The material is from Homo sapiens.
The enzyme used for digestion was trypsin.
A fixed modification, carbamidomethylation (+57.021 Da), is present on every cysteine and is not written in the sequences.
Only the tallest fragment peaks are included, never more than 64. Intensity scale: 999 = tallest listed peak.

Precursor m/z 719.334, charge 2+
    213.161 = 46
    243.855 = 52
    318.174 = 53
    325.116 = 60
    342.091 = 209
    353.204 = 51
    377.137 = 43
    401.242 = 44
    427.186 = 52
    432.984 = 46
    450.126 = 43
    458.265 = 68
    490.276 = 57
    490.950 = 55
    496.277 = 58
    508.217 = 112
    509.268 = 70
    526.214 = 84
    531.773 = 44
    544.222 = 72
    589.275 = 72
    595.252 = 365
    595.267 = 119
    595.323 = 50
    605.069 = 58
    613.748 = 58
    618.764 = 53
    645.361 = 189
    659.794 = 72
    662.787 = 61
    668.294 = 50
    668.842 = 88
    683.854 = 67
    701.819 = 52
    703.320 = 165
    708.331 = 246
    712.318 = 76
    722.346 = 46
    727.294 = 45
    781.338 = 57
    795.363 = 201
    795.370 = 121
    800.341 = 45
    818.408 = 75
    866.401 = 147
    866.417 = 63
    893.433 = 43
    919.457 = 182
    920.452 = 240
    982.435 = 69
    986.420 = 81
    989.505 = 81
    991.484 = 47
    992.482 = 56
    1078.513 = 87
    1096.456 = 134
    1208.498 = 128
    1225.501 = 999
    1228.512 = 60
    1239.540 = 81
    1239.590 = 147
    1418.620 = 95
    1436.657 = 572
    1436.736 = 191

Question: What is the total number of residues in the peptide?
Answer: The peptide is 13 residues long.

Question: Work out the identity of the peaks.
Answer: b2 213.161; y4 508.217; y5 595.252; y12++ 662.787; y6 708.331; b7-H2O 712.318; y7 795.370; y8 866.401; y10 1096.456; y11 1225.501

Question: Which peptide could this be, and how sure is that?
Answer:
#1 IVEDDASISSCNK (99%)

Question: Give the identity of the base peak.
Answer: m/z 1225.501 is due to y11, that is, the last 11 residues (EDDASISSCNK), charge 1+.